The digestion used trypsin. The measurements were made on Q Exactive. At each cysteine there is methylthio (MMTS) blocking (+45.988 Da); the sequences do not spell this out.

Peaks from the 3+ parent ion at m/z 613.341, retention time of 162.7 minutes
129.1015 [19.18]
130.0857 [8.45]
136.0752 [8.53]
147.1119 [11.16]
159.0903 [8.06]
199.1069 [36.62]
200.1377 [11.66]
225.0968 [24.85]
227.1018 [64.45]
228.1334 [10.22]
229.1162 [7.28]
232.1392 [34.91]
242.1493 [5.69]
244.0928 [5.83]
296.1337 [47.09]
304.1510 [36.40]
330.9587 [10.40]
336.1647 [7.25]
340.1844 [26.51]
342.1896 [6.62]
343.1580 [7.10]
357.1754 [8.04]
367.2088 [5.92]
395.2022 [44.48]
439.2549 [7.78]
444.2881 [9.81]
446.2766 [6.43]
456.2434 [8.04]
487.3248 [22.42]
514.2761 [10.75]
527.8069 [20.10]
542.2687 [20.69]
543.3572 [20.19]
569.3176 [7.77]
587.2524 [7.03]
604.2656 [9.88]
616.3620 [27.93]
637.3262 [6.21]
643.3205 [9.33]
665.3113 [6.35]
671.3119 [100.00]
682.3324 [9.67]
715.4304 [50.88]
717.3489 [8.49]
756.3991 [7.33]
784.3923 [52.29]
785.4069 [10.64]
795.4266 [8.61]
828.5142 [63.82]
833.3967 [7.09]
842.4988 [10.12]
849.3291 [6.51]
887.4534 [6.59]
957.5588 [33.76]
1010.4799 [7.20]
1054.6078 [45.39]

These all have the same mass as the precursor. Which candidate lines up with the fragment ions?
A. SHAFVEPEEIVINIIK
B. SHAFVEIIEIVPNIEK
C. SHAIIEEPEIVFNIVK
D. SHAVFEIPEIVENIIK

(D)
The number of matched b and y ions is 7 for A, 9 for B, 3 for C and 15 for D.

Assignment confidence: confident
Marked peaks: 671.3119 [b6] | 227.1018 [internal PE] | 828.5142 [y7] | 784.3923 [b7] | 715.4304 [y6] | 296.1337 [b3] | 1054.6078 [y9] | 395.2022 [b4] | 199.1069 [internal PE-CO] | 957.5588 [y8] | 616.3620 [y5] | 340.1844 [internal EIP] | 225.0968 [b2] | 487.3248 [y4] | 542.2687 [b5] | 527.8069 [y9++] | 129.1015 [y1-H2O] | 200.1377 [internal NI-CO] | 147.1119 [y1] | 514.2761 [a5] | 228.1334 [internal NI] | 682.3324 [internal PEIVEN] | 643.3205 [a6] | 130.0857 [y1-NH3] | 456.2434 [internal IVEN] | 357.1754 [internal ENI] | 439.2549 [internal PEIV] | 756.3991 [a7] | 229.1162 [internal VE] | 1010.4799 [b9] | 343.1580 [internal VEN] | 367.2088 [a4] | 244.0928 [internal EN]